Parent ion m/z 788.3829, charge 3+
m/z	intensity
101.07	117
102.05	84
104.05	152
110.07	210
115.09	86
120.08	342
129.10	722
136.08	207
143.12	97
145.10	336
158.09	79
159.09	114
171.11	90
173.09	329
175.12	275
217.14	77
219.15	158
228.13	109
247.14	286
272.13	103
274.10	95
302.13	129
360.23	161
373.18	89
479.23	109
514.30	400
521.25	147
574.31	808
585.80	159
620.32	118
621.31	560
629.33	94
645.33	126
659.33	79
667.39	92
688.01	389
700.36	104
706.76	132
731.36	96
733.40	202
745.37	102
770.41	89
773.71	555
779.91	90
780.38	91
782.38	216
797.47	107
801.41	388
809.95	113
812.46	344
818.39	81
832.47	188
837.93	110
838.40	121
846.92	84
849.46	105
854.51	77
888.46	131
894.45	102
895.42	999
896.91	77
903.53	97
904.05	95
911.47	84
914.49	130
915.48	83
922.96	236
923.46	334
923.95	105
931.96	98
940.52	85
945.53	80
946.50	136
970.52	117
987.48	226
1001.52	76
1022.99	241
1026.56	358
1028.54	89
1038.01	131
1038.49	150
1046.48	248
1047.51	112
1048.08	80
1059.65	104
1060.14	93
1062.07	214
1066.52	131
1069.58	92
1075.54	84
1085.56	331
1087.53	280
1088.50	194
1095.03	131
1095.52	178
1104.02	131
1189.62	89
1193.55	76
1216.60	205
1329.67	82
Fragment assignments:
m/z 895.42: b15(2+)
m/z 574.31: y5
m/z 688.01: y17(3+)
m/z 801.41: y13-NH3(2+)
m/z 120.08: Imm-F
m/z 145.10: a2
m/z 923.46: y15-NH3(2+)+i
m/z 173.09: b2
m/z 1087.53: y18-NH3(2+)
m/z 175.12: y1
m/z 1046.48: y9
m/z 1022.99: y17-NH3(2+)
m/z 922.96: y15-NH3(2+)
m/z 987.48: y16-NH3(2+)
m/z 782.38: p-H2O(3+)
m/z 585.80: b10(2+)
m/z 104.05: Imm-M
m/z 1095.03: b19(2+)
m/z 1038.01: b17(2+)
m/z 1066.52: b18(2+)
m/z 302.13: b3
m/z 159.09: Imm-W
m/z 272.13: y3-NH3
m/z 894.45: y14-NH3(2+)
m/z 373.18: b4
m/z 102.05: Imm-E
m/z 818.39: y7
m/z 158.09: y1-NH3
m/z 659.33: b11(2+)
m/z 1193.55: y10
Rank 1: TAEAEGWLRRFPMEDWVGGR (99%)
Mods: none
Calculated mass: 2362.1277 Da
Bond coverage: 10 of 19
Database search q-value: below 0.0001
Observed mass: 2362.127 Da
Stretches of unproven order: T1-A2, E5-R10, P12-M13, E14-D15, W16-V17

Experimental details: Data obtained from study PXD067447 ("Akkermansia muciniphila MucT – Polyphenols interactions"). Species sampled: Akkermansia muciniphila ATCC BAA-835. Sample details: strain: MucT (ATCC BAA-835); material: cells; medium: basal medium; treatment: vehicle control; time: 21 h. enzyme=trypsin. Measured on Orbitrap Exploris 480 (HCD).